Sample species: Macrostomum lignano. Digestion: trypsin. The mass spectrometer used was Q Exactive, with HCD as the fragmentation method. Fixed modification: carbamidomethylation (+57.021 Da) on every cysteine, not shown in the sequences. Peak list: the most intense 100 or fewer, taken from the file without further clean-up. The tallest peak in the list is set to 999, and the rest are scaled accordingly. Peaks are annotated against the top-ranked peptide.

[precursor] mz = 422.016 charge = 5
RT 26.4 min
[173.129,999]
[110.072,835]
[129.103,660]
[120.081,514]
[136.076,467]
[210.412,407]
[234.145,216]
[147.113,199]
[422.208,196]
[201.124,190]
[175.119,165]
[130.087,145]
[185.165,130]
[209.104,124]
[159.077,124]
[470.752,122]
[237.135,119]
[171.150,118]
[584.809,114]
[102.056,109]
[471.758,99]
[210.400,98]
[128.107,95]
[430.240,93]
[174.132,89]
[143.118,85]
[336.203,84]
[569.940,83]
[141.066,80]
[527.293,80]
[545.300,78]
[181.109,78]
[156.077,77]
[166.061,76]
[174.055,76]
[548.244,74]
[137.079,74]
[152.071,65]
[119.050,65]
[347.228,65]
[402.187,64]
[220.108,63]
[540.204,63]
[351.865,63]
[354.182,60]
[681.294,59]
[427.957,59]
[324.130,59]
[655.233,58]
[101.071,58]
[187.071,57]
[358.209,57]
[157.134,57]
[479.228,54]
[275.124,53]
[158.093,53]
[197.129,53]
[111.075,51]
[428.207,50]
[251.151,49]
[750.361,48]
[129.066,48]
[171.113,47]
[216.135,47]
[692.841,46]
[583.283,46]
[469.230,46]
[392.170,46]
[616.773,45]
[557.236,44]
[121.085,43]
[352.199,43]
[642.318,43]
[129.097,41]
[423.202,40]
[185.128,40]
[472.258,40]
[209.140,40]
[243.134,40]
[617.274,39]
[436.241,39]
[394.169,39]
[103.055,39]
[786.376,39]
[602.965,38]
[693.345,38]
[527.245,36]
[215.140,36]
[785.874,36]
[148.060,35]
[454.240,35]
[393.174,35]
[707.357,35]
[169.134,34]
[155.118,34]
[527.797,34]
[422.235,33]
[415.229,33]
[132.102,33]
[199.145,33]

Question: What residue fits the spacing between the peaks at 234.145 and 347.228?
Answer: The gap amounts to 113.083; the matching residue is leucine or isoleucine (L/I) at residue mass 113.084.

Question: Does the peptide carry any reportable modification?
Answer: No modification to report.

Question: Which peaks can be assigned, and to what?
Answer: y1+ +K (147.113) | y2+ +S (234.145) | y3+ +L (347.228) | y7+++ (243.134) | y9++ +GR (470.752) | y10++ +L (527.293) | y10+++ (351.865) | y11++ +D (584.809) | y12++ +D (642.318) | y13++ +T (692.841) | y14++ +D (750.361) | y15++ +A (785.874) | y16+++ +H (569.940) | y17+++ +V (602.965) | b2+ +SL (201.124) | b10++ (527.245) | y1-H2O+ (129.103) | y1-NH3+ (130.087) | y2-H2O+ (216.135) | a2+ (173.129) | internal HAD (324.130) | internal VVH (336.203) | internal VHAD (423.202) | Imm-E (102.056) | Imm-H (110.072) | Imm-H M+1 (111.075) | a2+ M+1 (174.132) | y10+++ M+1 (352.199) | y10++ M+1 (527.797) | y13++ M+1 (693.345) | y15++ M+1 (786.376)

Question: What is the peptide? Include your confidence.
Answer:
1. SLVVHADTDDLGRGGHELSK | confident, 99%

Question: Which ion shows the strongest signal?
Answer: That's a2+ at m/z 173.129, in other words the first 2 residues (SL), charge 1+, minus CO.